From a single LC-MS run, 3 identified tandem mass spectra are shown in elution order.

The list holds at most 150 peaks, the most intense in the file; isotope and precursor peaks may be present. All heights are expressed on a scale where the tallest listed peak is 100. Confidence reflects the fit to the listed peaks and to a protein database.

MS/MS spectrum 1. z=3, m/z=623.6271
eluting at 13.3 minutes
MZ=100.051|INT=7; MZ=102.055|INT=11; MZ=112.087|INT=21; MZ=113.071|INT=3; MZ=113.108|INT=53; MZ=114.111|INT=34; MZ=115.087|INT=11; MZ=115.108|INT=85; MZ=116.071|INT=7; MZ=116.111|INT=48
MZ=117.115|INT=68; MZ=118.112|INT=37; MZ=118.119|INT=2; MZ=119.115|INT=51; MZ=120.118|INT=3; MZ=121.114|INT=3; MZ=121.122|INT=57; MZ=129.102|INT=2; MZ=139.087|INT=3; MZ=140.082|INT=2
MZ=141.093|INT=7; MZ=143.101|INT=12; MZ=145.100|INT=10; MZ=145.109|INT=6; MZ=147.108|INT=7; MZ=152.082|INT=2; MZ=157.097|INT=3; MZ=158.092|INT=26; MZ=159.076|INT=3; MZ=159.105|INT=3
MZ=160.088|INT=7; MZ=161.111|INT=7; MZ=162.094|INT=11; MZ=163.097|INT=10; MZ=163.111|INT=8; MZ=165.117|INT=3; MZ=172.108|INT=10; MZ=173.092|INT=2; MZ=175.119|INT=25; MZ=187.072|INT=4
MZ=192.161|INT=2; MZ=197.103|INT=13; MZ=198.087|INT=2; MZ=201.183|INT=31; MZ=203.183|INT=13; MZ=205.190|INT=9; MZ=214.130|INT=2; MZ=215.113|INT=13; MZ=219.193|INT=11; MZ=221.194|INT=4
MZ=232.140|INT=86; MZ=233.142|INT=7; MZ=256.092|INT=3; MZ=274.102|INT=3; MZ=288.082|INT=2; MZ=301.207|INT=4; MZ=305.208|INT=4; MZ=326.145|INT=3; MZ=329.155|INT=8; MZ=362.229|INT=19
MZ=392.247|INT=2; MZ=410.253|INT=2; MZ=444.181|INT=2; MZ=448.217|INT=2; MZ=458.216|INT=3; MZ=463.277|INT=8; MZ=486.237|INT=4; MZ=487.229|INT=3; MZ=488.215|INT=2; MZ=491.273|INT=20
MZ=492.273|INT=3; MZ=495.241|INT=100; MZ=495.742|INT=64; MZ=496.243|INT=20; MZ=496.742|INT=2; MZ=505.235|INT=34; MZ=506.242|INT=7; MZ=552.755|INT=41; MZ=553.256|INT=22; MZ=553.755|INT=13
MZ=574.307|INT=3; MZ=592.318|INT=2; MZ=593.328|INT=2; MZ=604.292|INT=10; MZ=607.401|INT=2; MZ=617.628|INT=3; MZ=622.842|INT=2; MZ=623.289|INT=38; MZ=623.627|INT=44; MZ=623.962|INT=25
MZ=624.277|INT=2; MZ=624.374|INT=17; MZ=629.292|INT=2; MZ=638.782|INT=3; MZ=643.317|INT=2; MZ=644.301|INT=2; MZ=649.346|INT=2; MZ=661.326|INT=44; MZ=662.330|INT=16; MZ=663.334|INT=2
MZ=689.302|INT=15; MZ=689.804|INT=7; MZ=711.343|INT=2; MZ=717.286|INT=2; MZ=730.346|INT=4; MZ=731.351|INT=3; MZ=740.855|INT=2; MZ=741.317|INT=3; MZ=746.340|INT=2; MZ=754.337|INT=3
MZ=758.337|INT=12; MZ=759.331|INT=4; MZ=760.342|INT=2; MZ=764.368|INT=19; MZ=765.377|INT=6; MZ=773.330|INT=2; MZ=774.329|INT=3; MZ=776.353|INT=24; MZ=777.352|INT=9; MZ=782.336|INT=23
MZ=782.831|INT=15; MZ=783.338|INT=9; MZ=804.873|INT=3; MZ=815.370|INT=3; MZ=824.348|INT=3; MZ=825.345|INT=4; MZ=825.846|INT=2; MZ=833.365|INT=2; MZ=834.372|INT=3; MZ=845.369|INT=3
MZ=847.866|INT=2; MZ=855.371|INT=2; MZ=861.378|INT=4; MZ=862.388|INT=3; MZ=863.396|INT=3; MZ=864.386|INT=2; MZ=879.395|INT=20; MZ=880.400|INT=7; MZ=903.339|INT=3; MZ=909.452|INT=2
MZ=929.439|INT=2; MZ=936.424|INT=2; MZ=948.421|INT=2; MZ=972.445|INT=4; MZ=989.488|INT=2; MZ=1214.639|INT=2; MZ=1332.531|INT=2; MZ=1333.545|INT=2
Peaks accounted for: y1 +R = 175.119, y2 +G = 232.140, y4 +SE = 448.217, y5 +G = 505.235, y7 +GV = 661.326, y8 +D = 776.353, y10 +GR = 989.488, y10^2+ = 495.241, y11^2+ +D = 552.755, y13^2+ +GD = 638.782, y14^2+ +T = 689.302, b1 +(+304.21)-G = 362.229, b2 +E = 491.273, b3 +T = 592.318, b4 +G = 649.346, b5 +D = 764.368, b6 +D = 879.395, b7 +G = 936.424, b13^2+ = 754.337, y1-NH3 = 158.092, y2-H2O = 214.130, y2-NH3 = 215.113, y5-H2O = 487.229, y5-NH3 = 488.215, y7-H2O = 643.317, y7-NH3 = 644.301, y8-H2O = 758.337, y8-NH3 = 759.331, y9-NH3^2+ = 458.216, y10-NH3 = 972.445, y10-H2O^2+ = 486.237, b3-H2O = 574.307, b6-H2O = 861.378, a2 = 463.277, prec-NH3^3+ = 617.628, prec^3+ = 623.289, internal GV-CO = 129.102, internal GV = 157.097, internal TG = 159.076, internal EG = 187.072, internal TGD-H2O = 256.092, internal TGD = 274.102, internal GDD = 288.082, internal DGR = 329.155, internal DDGR = 444.181, E immonium = 102.055, R-NH3 immonium = 112.087, reporter = 113.108, reporter = 114.111, reporter = 115.108, reporter = 116.111, reporter = 117.115, reporter = 118.112, reporter = 118.119, reporter = 119.115, reporter = 120.118, reporter = 121.114, reporter = 121.122, y2 13C = 233.142, b2 13C = 492.273, y10^2+ 13C = 495.742, y10^2+ 13C2 = 496.243, y10^2+ 13C3 = 496.742, y5 13C = 506.242, y11^2+ 13C = 553.256, y11^2+ 13C2 = 553.755, prec^3+ 13C = 623.627, prec^3+ 13C2 = 623.962, y7 13C = 662.330, y7 13C2 = 663.334, y14^2+ 13C = 689.804, b5 13C = 765.377, y8 13C = 777.352, b6-H2O 13C = 862.388, b6-H2O 13C2 = 863.396, b6 13C = 880.400
Sequence: (+304.21)-GETGDDGRDGVGSEGR selected as M+1
ID confidence: secure
Other possibilities: none in contention

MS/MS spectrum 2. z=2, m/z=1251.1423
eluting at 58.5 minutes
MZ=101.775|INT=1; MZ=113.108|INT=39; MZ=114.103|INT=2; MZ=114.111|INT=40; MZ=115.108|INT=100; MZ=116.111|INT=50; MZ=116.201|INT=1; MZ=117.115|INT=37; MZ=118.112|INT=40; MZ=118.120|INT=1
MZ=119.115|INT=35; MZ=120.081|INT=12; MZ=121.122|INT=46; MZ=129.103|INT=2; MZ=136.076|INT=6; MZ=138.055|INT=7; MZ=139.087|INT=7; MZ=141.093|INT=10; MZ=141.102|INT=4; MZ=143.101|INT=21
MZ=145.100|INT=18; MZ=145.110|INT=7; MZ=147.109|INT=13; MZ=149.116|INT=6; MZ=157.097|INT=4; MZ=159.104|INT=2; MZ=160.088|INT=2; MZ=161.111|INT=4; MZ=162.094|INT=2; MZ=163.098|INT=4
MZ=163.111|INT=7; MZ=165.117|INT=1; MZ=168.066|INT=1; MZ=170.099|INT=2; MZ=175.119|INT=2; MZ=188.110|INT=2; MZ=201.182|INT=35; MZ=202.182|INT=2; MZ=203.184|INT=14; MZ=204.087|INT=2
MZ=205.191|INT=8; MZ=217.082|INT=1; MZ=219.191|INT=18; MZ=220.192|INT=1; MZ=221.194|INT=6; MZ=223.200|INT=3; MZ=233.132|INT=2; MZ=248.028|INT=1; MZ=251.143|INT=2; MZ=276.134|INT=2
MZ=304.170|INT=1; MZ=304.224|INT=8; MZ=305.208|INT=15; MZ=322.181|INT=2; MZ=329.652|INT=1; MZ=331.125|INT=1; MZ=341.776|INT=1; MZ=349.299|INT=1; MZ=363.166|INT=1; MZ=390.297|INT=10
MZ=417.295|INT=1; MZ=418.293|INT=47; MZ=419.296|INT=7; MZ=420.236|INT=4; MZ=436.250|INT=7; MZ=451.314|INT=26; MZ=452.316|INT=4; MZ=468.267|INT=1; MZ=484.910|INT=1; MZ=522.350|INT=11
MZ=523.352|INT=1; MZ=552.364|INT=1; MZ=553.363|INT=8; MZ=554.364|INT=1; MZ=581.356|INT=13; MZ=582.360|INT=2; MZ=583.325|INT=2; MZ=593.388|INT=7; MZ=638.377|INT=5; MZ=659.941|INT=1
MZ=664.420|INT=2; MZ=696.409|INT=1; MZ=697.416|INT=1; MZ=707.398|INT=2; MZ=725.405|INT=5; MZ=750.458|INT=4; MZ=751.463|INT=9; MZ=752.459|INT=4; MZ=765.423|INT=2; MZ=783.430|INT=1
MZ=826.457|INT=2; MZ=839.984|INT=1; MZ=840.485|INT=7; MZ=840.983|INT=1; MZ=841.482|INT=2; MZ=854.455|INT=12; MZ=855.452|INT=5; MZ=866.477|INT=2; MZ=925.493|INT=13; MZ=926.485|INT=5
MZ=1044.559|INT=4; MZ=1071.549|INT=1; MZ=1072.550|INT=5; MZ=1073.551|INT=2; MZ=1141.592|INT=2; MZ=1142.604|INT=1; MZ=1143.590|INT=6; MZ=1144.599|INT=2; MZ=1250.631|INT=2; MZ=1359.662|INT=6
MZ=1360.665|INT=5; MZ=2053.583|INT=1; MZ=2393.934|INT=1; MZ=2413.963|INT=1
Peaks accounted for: y1 +K(+304.21) = 451.314, y2 +A = 522.350, y3 +A = 593.388, y4 +A = 664.420, y5 +S = 751.463, y6 +D = 866.477, b1 +(+304.21)-L = 418.293, b2 +Y = 581.356, b3 +G = 638.377, b4 +S = 725.405, b5 +E = 854.455, b6 +A = 925.493, b7 +F = 1072.550, b8 +A = 1143.590, b10 +TD = 1359.662, b4-H2O = 707.398, a1 = 390.297, a2 = 553.363, a4 = 697.416, a5 = 826.457, a7 = 1044.559, prec^2+ = 1250.631, internal QDS = 331.125, Y immonium = 136.076, intact tag = 305.208, reporter = 113.108, reporter = 114.103, reporter = 114.111, reporter = 115.108, reporter = 116.111, reporter = 117.115, reporter = 118.112, reporter = 118.120, reporter = 119.115, reporter = 121.122, b1 13C = 419.296, y1 13C = 452.316, y2 13C = 523.352, a2 13C = 554.364, b2 13C = 582.360, b5 13C = 855.452, b7 13C = 1073.551, b8 13C = 1144.599, b10 13C = 1360.665
Sequence: (+304.21)-LYGSEAFATDFQDSAAAK(+304.21) selected as M+1
ID confidence: secure
Other possibilities: none in contention

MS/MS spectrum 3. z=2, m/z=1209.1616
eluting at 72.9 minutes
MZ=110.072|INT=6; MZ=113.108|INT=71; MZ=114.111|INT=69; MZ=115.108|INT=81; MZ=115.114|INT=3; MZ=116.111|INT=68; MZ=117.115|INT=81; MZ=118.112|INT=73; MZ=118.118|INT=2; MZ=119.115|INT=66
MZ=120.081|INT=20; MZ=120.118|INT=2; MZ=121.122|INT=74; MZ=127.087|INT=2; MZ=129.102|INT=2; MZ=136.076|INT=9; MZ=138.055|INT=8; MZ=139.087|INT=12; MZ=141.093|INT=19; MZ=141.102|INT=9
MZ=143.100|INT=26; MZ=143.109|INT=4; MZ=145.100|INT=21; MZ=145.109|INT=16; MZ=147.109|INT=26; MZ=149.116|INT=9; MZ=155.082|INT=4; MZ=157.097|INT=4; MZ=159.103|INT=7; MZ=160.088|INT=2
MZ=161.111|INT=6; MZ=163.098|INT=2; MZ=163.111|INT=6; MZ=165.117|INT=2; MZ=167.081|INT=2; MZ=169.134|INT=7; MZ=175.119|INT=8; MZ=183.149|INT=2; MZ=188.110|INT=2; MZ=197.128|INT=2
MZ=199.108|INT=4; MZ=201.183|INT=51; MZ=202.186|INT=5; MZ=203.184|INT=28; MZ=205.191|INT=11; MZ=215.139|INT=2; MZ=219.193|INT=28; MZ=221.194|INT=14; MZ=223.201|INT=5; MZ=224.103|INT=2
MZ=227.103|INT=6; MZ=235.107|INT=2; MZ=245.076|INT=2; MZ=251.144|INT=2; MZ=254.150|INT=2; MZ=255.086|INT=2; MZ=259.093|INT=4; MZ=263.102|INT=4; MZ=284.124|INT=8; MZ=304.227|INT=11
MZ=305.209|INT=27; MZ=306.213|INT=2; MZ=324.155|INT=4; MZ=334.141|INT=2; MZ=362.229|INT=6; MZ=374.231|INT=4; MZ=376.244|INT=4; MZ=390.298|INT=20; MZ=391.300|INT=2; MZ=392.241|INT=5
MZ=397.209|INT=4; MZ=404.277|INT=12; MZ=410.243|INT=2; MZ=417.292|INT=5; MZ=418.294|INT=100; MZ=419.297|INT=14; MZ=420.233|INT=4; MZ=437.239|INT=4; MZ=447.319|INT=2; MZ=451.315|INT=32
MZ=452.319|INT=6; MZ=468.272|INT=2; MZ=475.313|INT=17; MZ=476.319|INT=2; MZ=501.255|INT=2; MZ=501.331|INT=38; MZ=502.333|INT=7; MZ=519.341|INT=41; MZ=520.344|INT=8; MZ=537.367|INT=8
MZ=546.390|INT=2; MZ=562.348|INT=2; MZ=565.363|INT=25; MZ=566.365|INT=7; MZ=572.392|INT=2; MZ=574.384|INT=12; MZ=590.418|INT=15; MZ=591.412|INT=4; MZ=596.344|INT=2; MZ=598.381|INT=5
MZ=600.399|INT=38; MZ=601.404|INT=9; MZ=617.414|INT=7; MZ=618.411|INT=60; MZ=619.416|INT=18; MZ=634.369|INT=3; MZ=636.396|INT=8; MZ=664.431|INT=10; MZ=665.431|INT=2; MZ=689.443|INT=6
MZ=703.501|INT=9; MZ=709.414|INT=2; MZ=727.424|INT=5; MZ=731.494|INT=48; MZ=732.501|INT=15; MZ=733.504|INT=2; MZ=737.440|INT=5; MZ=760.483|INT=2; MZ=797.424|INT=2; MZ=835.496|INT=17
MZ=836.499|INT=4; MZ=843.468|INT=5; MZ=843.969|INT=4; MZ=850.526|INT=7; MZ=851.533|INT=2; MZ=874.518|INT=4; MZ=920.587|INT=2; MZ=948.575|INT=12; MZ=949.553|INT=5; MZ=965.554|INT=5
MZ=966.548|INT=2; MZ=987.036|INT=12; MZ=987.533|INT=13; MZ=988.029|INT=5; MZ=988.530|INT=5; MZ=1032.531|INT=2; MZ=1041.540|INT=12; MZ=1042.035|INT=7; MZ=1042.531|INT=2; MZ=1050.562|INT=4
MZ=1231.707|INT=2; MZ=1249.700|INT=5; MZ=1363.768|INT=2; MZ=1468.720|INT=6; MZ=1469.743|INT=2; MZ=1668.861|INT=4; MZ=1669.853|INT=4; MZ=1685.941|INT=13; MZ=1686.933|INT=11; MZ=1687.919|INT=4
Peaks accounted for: y1 +K(+304.21) = 451.315, y2 +F = 598.381, y3 +E = 727.424, y10 = 1468.720, b1 +(+304.21)-L = 418.294, b2 +F = 565.363, b3 +V = 664.431, b5 +GN = 835.496, b6 +L = 948.575, b9 +PAD = 1231.707, y3-H2O = 709.414, a1 = 390.298, a2 = 537.367, a6 = 920.587, internal PAD = 284.124, internal LPAD = 397.209, intact tag = 305.209, reporter = 113.108, reporter = 114.111, reporter = 115.108, reporter = 115.114, reporter = 116.111, reporter = 117.115, reporter = 118.112, reporter = 118.118, reporter = 119.115, reporter = 120.118, reporter = 121.122, intact tag 13C = 306.213, a1 13C = 391.300, b1 13C = 419.297, y1 13C = 452.319, b2 13C = 566.365, b3 13C = 665.431, b5 13C = 836.499
Sequence: (+304.21)-LFVGNLPADITEDEFK(+304.21) selected as M+1
ID confidence: secure
Other possibilities: none in contention

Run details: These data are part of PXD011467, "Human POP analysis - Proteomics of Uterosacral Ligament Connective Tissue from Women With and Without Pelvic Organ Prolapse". Species of origin: Homo sapiens. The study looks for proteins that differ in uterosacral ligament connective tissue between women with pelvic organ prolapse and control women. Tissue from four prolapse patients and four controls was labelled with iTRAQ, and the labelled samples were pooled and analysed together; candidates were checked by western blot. Recorded for this sample: material: uterosacral ligament connective tissue. The digesting enzyme was trypsin. The data come from Q Exactive.